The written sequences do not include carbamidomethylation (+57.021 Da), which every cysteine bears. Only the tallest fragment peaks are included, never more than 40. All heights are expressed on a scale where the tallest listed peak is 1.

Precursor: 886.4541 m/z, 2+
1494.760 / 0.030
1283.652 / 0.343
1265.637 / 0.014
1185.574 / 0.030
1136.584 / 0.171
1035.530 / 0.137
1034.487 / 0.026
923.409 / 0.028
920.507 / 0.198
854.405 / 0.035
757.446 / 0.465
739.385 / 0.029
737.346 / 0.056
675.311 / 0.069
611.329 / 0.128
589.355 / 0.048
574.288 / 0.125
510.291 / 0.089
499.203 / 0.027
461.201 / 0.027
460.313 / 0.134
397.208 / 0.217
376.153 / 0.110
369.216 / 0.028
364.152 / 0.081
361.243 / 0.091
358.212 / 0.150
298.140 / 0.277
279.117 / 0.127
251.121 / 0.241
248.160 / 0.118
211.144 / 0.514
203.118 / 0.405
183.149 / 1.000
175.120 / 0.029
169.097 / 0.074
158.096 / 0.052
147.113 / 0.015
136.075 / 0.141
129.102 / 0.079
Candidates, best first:
1) FMPIFTDYPAEVLTK [99%]
PTMs: none; Calculated mass: 1770.8902 Da; Mass error: +1.9 ppm; Share of listed intensity explained: 58%; Bond coverage: 11 of 14; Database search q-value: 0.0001; Observed mass: 1770.894 Da; Order not fixed by the main ion series: F1-M2, P3-I4, P9-A10
Labelled peaks: 129.10: y1-H2O | 136.08: imm Y | 147.11: y1 | 248.16: y2 | 251.12: a2 | 279.12: b2 | 298.14: internal PAE | 358.21: internal PIF | 361.24: y3 | 364.15: internal FTD | 376.15: internal DYP | 397.21: internal PAEV | 460.31: y4 | 461.20: internal YPAE | 510.29: internal PAEVL | 574.29: internal PIFTD | 589.36: y5 | 737.35: internal PIFTDY | 757.45: y7 | 920.51: y8 | 1035.53: y9 | 1136.58: y10 | 1265.64: y11-H2O | 1283.65: y11

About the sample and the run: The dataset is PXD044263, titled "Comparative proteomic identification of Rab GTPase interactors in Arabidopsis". Species sampled: Arabidopsis thaliana. The sample: strain: Col-0; material: roots; treatment: naphthyl acetic acid; dose: 5 µM; time: 3 days after treatment (17 days growth); medium: 0.3x Murashige and Skoog, 1% sucrose, liquid; extract: anti-GFP co-immunoprecipitation of crosslinked microsomes. Protease: trypsin. Source instrument: Q Exactive.